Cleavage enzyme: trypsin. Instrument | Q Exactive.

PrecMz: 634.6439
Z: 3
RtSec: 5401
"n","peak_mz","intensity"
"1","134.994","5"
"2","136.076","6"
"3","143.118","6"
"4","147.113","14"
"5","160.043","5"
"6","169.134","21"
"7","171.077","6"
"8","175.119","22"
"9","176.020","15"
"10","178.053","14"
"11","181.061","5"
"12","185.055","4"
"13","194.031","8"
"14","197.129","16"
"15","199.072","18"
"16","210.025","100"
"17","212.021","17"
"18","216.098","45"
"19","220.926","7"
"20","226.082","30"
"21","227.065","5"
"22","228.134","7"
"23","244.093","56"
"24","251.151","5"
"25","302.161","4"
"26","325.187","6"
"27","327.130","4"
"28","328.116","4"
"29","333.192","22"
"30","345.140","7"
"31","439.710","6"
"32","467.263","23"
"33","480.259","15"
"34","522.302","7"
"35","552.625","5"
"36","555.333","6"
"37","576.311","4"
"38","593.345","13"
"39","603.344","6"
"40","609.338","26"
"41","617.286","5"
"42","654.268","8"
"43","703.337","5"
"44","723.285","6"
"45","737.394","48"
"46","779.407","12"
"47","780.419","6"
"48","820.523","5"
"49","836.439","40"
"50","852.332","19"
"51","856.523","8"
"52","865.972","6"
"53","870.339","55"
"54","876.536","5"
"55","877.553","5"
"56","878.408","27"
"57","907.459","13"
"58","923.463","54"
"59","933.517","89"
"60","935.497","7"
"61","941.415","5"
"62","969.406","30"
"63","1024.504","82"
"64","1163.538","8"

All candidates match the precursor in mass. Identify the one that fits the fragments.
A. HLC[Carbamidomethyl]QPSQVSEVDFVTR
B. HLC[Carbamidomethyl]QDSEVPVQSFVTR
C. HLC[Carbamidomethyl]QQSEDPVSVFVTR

Option B. Matched fragment ions of the b and y series: 3 for A, 10 for B and 3 for C.

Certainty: firm, 99%
Fragment ions: 175.119: y1 +R | 522.302: y4 +FVT | 609.338: y5 +S | 737.394: y6 +Q | 933.517: y8 +PV | 467.263: y8^2+ | 251.151: b2 +HL | 654.268: b5 +C[Carbamidomethyl]QD | 870.339: b7 +SE | 969.406: b8 +V | 723.285: b6-H2O | 852.332: b7-H2O | 941.415: a8 | 325.187: int. PVQ